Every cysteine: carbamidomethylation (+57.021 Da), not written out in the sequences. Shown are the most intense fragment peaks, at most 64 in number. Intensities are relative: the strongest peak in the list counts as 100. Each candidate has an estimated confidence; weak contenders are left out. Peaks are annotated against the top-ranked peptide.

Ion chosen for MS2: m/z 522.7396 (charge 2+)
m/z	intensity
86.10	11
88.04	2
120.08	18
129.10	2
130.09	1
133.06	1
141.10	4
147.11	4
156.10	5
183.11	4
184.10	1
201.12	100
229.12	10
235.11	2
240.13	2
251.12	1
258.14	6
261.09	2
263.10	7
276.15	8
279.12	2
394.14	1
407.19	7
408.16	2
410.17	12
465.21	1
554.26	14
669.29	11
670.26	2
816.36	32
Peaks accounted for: 147.11 is y1, 276.15 is y2, 407.19 is y3, 554.26 is y4, 669.29 is y5, 816.36 is y6, 229.12 is b2, 129.10 is y1-H2O, 130.09 is y1-NH3, 258.14 is y2-H2O, 88.04 is a1, 201.12 is a2, 235.11 is internal-FD-CO, 251.12 is internal-FM-CO, 261.09 is internal-ME, 263.10 is internal-FD, 279.12 is internal-FM, 394.14 is internal-DFM, 408.16 is internal-FME, 410.17 is internal-FDF, 86.10 is Imm-L/I, 120.08 is Imm-F
Candidate sequences:
* DIFDFMEK - 99%
Chemical formula: C48H69N9O15S; Calculated monoisotopic mass: 1043.4634 Da; Precursor error: +1.2 ppm; Backbone bonds with an ion: 6 of 7; Precursor neutral mass: 1043.465 Da; Stretches of unproven order: D1-I2

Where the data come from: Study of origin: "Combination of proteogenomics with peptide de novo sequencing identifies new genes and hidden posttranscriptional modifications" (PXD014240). In terms of species, the sample is from Sordaria macrospora. Sample conditions: strain: R19027 (wild type); genotype: wild type; genome: PRJNA391581; material: mycelium; time: 7 days; medium: BMM liquid medium; method: trypsin digestion, pH 8. The protease used was trypsin.